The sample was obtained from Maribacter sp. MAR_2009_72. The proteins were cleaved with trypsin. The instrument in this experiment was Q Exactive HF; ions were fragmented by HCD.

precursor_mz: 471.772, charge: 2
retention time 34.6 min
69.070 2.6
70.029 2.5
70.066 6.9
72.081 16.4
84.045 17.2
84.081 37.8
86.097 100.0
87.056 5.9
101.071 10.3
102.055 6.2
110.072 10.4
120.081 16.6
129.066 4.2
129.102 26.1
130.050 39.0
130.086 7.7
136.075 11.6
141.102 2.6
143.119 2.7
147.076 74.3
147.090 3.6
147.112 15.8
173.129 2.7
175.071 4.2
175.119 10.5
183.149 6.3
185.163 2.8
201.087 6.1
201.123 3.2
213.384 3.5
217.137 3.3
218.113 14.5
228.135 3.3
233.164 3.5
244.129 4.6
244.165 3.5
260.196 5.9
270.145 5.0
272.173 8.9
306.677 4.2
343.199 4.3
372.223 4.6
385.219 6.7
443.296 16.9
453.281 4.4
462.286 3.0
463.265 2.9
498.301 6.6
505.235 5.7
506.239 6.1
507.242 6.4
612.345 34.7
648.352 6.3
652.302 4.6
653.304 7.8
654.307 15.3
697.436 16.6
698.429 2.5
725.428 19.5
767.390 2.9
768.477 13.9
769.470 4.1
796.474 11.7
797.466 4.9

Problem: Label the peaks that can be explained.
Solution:
147.076,y1 +Q
218.113,y2 +A
385.219,b3 +RVE
498.301,b4 +I
612.345,b5 +N
306.677,b5++
725.428,b6 +L
796.474,b7 +A
129.066,y1-H2O
130.050,y1-NH3
201.087,y2-NH3
697.436,a6
768.477,a7
228.135,internal IN
72.081,imm(V)
84.045,imm(E-H2O)
86.097,imm(L/I)
87.056,imm(N)
101.071,imm(Q)
102.055,imm(E)

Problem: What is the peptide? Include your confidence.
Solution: RVEINLAQ
Estimated probability: 98%

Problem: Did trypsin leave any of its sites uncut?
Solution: 1 found, after R1.

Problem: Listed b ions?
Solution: b3, b4, b5, b6 and b7.

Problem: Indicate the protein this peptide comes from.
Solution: OmpA family protein (SAMN05192545_0316, A0ABY0U0J1, Maribacter dokdonensis), residues 689 to 696 (other genes whose proteins hold it: 1).

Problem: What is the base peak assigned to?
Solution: The peak at m/z 86.097 belongs to imm(L/I), i.e. the immonium ion of leucine or isoleucine.